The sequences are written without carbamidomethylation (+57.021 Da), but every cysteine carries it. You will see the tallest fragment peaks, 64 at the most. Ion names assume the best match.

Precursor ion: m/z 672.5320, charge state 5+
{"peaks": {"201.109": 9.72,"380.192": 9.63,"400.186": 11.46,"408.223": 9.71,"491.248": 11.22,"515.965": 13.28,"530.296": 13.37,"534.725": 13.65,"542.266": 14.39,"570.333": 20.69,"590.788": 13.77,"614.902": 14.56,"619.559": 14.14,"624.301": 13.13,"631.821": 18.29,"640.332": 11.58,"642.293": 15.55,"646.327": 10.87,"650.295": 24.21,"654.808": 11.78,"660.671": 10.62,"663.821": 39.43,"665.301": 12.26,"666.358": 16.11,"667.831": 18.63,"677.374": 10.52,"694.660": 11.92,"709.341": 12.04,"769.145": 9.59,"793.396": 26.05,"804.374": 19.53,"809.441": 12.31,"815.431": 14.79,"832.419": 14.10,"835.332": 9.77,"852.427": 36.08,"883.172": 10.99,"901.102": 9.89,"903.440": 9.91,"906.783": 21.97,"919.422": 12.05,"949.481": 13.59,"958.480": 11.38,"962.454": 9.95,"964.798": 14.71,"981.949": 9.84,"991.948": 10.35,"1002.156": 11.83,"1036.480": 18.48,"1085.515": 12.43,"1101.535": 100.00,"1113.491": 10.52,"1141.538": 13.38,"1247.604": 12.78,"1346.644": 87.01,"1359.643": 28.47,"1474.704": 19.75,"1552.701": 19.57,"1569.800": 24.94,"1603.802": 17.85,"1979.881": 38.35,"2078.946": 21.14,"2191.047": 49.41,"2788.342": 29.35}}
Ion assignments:
y17+	1979.88
y25+	2788.34
y11-H2O+	1359.64
y18+	2078.95
y12+	1474.70
y10++	631.82
y5+	530.30
b6-H2O+	624.30
y6+	677.37
y15++	903.44
y17-NH3++	981.95
Top hit: CLPVTAPENGKIVSSAMEPDREYHFGQAVR 90%
Theoretical neutral mass: 3357.6234 Da | Precursor error: +0.1 ppm | Backbone bonds with an ion: 8 of 29 | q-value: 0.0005 | Residues the ladder does not order: C1-T5, A6-I12, A16-E18, P19-D20, R21-H24, G26-R30

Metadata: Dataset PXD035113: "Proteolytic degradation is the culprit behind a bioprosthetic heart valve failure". Species sampled: Homo sapiens. Proteolytic enzyme: trypsin. What were the spectra measured on? maXis.